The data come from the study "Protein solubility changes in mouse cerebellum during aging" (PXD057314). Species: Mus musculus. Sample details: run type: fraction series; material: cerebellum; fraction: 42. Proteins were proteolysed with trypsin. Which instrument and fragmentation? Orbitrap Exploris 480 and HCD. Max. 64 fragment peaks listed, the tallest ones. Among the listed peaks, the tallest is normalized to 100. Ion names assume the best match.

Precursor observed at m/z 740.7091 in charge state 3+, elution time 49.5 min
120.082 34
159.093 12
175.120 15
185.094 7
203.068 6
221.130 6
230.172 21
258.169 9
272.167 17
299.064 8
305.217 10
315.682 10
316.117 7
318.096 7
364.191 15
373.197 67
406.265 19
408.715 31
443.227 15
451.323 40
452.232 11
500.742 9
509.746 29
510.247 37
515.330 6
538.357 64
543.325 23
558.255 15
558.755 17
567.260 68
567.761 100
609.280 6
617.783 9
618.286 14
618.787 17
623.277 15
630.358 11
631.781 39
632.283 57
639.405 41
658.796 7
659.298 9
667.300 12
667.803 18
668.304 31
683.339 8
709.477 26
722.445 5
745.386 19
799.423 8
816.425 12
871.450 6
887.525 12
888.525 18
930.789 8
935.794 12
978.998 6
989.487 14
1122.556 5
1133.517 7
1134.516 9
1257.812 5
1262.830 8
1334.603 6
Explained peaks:
- y1 +K(+304.21), 451.323
- y2 +S, 538.357
- y3 +T, 639.405
- y5 +FT, 887.525
- b1 +(+304.21)-T, 406.265
- b2 +H, 543.325
- b2 2+, 272.167
- b3 +S, 630.358
- b3 2+, 315.682
- b4 +D, 745.386
- b4 2+, 373.197
- b5 +A, 816.425
- b5 2+, 408.715
- b6 2+ +S, 452.232
- b7 2+ +D, 509.746
- b8 +D, 1133.517
- b8 2+, 567.260
- b9 2+ +E, 631.781
- b10 2+ +A, 667.300
- y4-H2O, 722.445
- b4-H2O 2+, 364.191
- b6-H2O 2+, 443.227
- b7-H2O 2+, 500.742
- b8-H2O 2+, 558.255
- a2, 515.330
- internal SD, 203.068
- internal DEA, 316.117
- internal SDD, 318.096
- F immonium, 120.082
- whole tag, 305.217
- b8-H2O 2+ 13C, 558.755
- b9 2+ 13C, 632.283
- b10 2+ 13C, 667.803
- b8 13C, 1134.516
Match: (+304.21)-THSDASDDEAFTTSK(+304.21)
Posterior probability: 0.99
PTMs: a TMTpro tag on the N-terminus and a TMTpro tag on K15
Formula: C81[13C]14H148N20[15N]4O36
Intensity explained: 63%
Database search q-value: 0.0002
Organism: Mus musculus
Order taken from the database: F11-T12